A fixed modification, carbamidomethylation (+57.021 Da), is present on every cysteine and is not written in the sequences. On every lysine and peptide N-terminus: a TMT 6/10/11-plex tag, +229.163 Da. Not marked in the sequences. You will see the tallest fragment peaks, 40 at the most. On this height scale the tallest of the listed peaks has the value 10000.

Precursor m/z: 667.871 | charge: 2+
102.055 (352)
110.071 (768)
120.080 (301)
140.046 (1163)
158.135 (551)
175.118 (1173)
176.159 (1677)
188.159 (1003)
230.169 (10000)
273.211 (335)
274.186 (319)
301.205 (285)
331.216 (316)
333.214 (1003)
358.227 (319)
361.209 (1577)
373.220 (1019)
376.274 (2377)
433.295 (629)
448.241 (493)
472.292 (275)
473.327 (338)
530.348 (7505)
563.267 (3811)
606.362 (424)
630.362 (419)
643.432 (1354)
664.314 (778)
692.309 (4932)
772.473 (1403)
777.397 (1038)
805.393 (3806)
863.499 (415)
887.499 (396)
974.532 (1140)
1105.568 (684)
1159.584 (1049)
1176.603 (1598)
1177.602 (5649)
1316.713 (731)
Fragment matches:
  230.169 tag ion
  530.348 y3
  692.309 b4
  563.267 b3
  805.393 b5
  376.274 y1
  361.209 b1
  772.473 y5
  643.432 y4
  974.532 y7
  777.397 a5
  333.214 a1
  664.314 a4
  433.295 y2
  448.241 b2
  887.499 y6
  102.055 E immonium
Call: MSDELPGK
How sure: 99%
Monoisotopic mass: 1333.7317 Da
Explained intensity: 67%
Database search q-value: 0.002
Source protein: methylmalonyl-CoA mutase (NEMVEDRAFT_v1g238314, A7RHJ6)
Protein positions: 76-83
Taxon: Nematostella vectensis
Peptide ends: one end was not made by the enzyme
Order taken from the database: none

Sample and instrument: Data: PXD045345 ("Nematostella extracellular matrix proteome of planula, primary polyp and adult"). Species sampled: Nematostella vectensis. Sample details: material: decellularized mesoglea (extracellular matrix). For digestion, trypsin was used. Recorded on Q Exactive.